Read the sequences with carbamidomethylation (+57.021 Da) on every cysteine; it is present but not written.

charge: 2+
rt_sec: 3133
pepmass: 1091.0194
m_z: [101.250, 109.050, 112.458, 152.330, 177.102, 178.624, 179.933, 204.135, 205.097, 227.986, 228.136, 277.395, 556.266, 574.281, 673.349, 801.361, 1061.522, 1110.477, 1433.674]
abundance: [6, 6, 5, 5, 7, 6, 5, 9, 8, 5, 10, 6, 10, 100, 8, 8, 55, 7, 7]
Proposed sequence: GFVQCGVSDGLPGFSVPDASGK
How sure: fairly high, 90%
Mods: only the fixed ones
Calculated monoisotopic mass: 2180.0208 Da
Order not fixed by the main ion series: G1-F2, V3-V7, S8-L11, P12-S15, P17-S20, G21-K22
Marked peaks: 177.10 is a2 | 204.14 is y2 | 205.10 is b2 | 556.27 is y6-H2O | 574.28 is y6 | 673.35 is y7 | 1061.52 is y11 | 1433.67 is y15

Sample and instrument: The protein sample was treated with trypsin for digestion. MS/MS acquired on Q Exactive.